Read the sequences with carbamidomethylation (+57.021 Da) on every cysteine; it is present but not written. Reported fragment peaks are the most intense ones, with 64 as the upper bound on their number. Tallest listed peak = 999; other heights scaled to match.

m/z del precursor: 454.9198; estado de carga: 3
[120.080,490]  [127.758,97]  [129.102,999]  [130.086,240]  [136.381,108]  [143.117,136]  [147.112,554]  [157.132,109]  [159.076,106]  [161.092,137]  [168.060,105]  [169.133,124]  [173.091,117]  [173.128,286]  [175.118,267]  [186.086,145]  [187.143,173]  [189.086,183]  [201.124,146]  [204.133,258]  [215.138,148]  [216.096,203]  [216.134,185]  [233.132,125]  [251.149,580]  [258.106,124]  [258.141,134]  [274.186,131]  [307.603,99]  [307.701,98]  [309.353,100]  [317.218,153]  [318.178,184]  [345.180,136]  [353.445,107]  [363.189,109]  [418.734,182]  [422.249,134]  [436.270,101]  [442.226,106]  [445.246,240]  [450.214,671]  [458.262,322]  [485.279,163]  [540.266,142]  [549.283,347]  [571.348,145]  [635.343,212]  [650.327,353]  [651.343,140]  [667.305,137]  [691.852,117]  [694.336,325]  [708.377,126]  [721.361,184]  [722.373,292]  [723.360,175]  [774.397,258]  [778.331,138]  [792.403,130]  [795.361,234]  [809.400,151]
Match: SKEIIAATVSSEK (prob. 0.99)
Modified residues: none
Elemental formula: C58H103N15O22
Calculated monoisotopic mass: 1361.7402 Da
Precursor mass error: -1.9 ppm
Share of listed intensity explained: 38%
Taxon: Caenorhabditis elegans
What each peak is:
129.102	y1-H2O+
130.086	y1-NH3+
147.112	y1+
173.091	b3++
216.134	b2+
258.141	y2-H2O+
345.180	b3+
363.189	y3+
450.214	y4+
458.262	b4+
549.283	y5+
571.348	b5+
650.327	y6+
721.361	y7+
774.397	y8-H2O+
792.403	y8+

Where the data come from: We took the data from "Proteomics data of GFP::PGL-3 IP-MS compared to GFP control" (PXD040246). Species sampled: Caenorhabditis elegans. Sample details: material: embryos; treatment: heat stress (26 °C); extract: GFP-Trap immunoprecipitation. The peptides result from digestion with trypsin. MS/MS on Orbitrap Exploris 480, fragmentation by HCD.